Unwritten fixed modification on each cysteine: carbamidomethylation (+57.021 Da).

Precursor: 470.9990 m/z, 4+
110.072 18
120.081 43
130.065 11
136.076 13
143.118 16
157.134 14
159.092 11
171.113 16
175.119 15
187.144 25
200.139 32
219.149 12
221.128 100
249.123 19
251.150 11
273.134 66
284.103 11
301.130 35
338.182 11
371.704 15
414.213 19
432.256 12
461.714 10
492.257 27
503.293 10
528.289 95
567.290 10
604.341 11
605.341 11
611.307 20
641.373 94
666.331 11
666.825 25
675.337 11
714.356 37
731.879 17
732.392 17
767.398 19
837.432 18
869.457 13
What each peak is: y1 175.119; y4 432.256; y5 503.293; y6 604.341; y8 869.457; y11^2+ 611.307; y12^2+ 675.337; y13^2+ 731.879; y14^2+ 767.398; b2 249.123; y12-H2O^2+ 666.331; y12-NH3^2+ 666.825; a2 221.128; imm(H) 110.072; imm(F) 120.081
Rank 1: TFVALQTNHHQTASLGR (99%)
Modifications: none
Error: +0.8 ppm
Intensity explained: 35%
Cleavages seen: 10 of 16
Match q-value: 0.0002
From protein: Histone-lysine N-methyltransferase, H3 lysine-36 specific (A0A0F7ST83)
Protein's organism: Phaffia rhodozyma
Residues whose order the peaks leave open: T1-F2, T7-H9, H10-Q11, S14-G16

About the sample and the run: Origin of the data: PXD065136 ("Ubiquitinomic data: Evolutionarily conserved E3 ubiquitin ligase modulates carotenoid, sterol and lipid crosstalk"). The sample comes from Phaffia rhodozyma. Recorded for this sample: strain: CBS 6938; genotype: wild type; material: cells; time: 12 h culture; extract: K-ε-GG ubiquitin remnant peptide enrichment. Protein cleavage by trypsin. Acquisition details: instrument Q Exactive HF-X, fragmentation HCD.